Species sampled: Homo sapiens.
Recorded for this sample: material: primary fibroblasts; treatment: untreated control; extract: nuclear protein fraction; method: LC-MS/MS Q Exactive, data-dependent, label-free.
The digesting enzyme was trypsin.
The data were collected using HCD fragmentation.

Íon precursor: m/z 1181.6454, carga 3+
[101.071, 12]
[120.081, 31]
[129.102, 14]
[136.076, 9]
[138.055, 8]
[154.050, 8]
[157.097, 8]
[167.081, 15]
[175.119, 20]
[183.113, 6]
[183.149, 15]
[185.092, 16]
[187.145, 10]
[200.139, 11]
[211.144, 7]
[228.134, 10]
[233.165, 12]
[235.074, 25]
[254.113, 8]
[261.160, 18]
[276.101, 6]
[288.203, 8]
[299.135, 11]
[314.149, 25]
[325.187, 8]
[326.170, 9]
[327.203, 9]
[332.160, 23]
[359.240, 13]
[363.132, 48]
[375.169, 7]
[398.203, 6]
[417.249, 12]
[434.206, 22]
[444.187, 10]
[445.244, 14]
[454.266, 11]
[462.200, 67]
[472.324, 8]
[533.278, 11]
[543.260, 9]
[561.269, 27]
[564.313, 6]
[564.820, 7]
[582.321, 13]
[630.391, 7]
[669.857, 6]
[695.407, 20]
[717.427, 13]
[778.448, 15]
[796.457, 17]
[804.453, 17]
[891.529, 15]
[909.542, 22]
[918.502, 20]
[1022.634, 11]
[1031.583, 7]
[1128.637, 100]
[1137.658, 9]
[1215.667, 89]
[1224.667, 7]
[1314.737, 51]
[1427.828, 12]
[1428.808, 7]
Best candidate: SM[+15.9949]QVVPLDKQITIIDSPSFIVSPLNSSSALALR (confidence 0.99)
Mods: oxidation on M2; Share of listed intensity explained: 83%; Bonds covered: 17 of 32; Source protein: Guanine nucleotide-binding protein-like 3 (GNL3, Q9BVP2); Residues: 291-323; Species: Homo sapiens; Measured neutral mass: 3541.914 Da; Order not fixed by the main ion series: S1-M2, P6-F19, S28-A29
Peak annotations:
[101.071, 12] "Imm-Q"
[120.081, 31] "Imm-F"
[129.102, 14] "?"
[136.076, 9] "?"
[138.055, 8] "?"
[154.050, 8] "?"
[157.097, 8] "internal SP-CO"
[167.081, 15] "internal SP-H2O"
[175.119, 20] "y1"
[183.113, 6] "?"
[183.149, 15] "internal PL-CO"
[185.092, 16] "internal SP"
[187.145, 10] "?"
[200.139, 11] "internal QV-CO"
[211.144, 7] "internal PL"
[228.134, 10] "internal QV"
[233.165, 12] "internal FI-CO"
[235.074, 25] "b2"
[254.113, 8] "?"
[261.160, 18] "internal FI"
[276.101, 6] "internal M[+15.9949]Q"
[288.203, 8] "y2"
[299.135, 11] "b3-CH4SO"
[314.149, 25] "internal PSF-H2O"
[325.187, 8] "internal PLN"
[326.170, 9] "internal PLD"
[327.203, 9] "internal QVV"
[332.160, 23] "internal PSF"
[359.240, 13] "y3"
[363.132, 48] "b3"
[375.169, 7] "internal M[+15.9949]QV"
[398.203, 6] "b4-CH4SO"
[417.249, 12] "?"
[434.206, 22] "a4"
[444.187, 10] "b4-H2O"
[445.244, 14] "internal PSFI"
[454.266, 11] "internal PLDK"
[462.200, 67] "b4"
[472.324, 8] "y4"
[533.278, 11] "a5"
[543.260, 9] "b5-H2O"
[561.269, 27] "b5"
[564.313, 6] "?"
[564.820, 7] "y11^2+"
[582.321, 13] "internal PLDKQ"
[630.391, 7] "y6"
[669.857, 6] "b12-H2O^2+"
[695.407, 20] "internal PLDKQI"
[717.427, 13] "y7"
[778.448, 15] "?"
[796.457, 17] "?"
[804.453, 17] "y8"
[891.529, 15] "?"
[909.542, 22] "?"
[918.502, 20] "y9"
[1022.634, 11] "?"
[1031.583, 7] "y10"
[1128.637, 100] "y11"
[1137.658, 9] "?"
[1215.667, 89] "y12"
[1224.667, 7] "?"
[1314.737, 51] "y13"
[1427.828, 12] "y14"
[1428.808, 7] "?"